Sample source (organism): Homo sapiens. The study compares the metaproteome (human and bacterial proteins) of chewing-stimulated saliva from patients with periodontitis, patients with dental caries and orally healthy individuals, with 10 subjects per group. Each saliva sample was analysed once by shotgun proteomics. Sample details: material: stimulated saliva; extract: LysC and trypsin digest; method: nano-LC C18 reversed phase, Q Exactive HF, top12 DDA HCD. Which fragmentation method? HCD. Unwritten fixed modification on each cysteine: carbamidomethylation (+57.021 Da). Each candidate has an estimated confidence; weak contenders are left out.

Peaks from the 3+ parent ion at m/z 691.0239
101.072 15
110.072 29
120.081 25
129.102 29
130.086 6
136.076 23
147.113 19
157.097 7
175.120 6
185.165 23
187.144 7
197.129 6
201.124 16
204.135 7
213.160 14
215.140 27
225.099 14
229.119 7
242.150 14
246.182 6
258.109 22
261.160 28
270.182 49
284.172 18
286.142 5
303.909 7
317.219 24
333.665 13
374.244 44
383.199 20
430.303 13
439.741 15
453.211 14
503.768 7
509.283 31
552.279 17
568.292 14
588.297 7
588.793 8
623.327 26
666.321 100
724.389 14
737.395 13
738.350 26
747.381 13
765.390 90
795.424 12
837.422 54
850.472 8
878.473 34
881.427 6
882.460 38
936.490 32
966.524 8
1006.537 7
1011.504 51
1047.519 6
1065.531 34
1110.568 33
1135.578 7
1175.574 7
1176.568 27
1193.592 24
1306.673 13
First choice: HSLDVNVIQQ[Deamidated]VVDNPQHK (99%)
Modifications: deamidation on Q10; Calculated monoisotopic mass: 2070.0494 Da; Precursor mass error: +0.2 ppm; Share of listed intensity explained: 65%; Backbone bonds with an ion: 14 of 17; From protein: BPI fold-containing family A member 2 (BPIFA2, Q96DR5); Location: 225-242; Protein's organism: Homo sapiens; Neutral mass: 2070.050 Da; Order taken from the database: H1-S2, L3-D4, P15-Q16
Labelled peaks: 147.113 = y_1, 284.172 = y_2, 509.283 = y_4, 623.327 = y_5, 738.350 = y_6, 837.422 = y_7, 936.490 = y_8, 1065.531 = y_9, 1193.592 = y_10, 1306.673 = y_11, 225.099 = b_2, 453.211 = b_4, 552.279 = b_5, 666.321 = b_6, 333.665 = b_6++, 765.390 = b_7, 383.199 = b_7++, 878.473 = b_8, 439.741 = b_8++, 1006.537 = b_9, 503.768 = b_9++, 1135.578 = b_10, 568.292 = b_10++, 129.102 = y_1-H2O, 130.086 = y_1-NH3, 1047.519 = y_9-H2O, 1175.574 = y_10-H2O, 1176.568 = y_10-NH3, 588.297 = y_10-H2O++, 747.381 = b_7-H2O, 737.395 = a_7, 185.165 = int(VI-CO), 201.124 = int(SL), 213.160 = int(VI), 229.119 = int(LD), 242.150 = int(IQ), 258.109 = int(QQ[Deamidated]), 101.072 = immonium Q, 110.072 = immonium H